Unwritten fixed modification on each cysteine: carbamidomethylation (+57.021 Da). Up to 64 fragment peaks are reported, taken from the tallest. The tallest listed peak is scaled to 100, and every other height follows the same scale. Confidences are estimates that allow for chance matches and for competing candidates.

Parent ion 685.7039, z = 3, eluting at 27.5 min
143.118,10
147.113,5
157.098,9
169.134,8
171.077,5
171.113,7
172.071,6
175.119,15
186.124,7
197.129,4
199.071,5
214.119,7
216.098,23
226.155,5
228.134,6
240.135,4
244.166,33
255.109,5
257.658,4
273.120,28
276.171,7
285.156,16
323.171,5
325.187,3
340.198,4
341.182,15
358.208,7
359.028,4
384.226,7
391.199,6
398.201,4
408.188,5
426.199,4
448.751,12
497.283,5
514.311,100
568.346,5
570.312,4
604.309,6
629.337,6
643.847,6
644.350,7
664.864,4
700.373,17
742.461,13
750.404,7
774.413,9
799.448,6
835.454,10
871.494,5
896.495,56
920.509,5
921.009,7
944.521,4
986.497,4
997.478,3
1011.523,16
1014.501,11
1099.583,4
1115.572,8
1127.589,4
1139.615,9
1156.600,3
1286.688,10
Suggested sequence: TNGLGINVFKDPVADPNKR
ID confidence: 0.99
Theoretical neutral mass: 2054.0909 Da; Error: -0.5 ppm; Bonds covered: 13 of 18; Protein match: Nicotinamide phosphoribosyltransferase (NAMPT, P43490); Location: 406-424
Fragment assignments:
internal-GL-28 143.12
internal-PV-28 169.13
internal-GL 171.11
internal-NG 172.07
y1 175.12
internal-NV-28 186.12
internal-PV 197.13
b2-17 199.07
internal-NV 214.12
b2 216.10
internal-IN 228.13
b3-18 255.11
y4(2+) 257.66
b3 273.12
internal-FK 276.17
internal-NGL 285.16
internal-PNK 340.20
internal-KDP 341.18
internal-GINV 384.23
internal-FKD 391.20
b5-17 426.20
y8(2+) 448.75
y4-17 497.28
y4 514.31
y10(2+) 570.31
y5 629.34
y11(2+) 643.85
y11(2+) 13C 644.35
y6 700.37
y13(2+) 750.40
y7 799.45
y15(2+) 835.45
y8 896.50
y17(2+) 920.51
y17(2+) 13C 921.01
y9 1011.52
y10 1139.62
y11 1286.69

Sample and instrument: Source organism: Homo sapiens. Sample details: material: lung tissue; clinical group: lung squamous cell carcinoma tumor; method: label-free LC-MS/MS, Q Exactive, basic reversed-phase fractionation; fraction: bRPLC fraction 02. Fragmentation technique: HCD.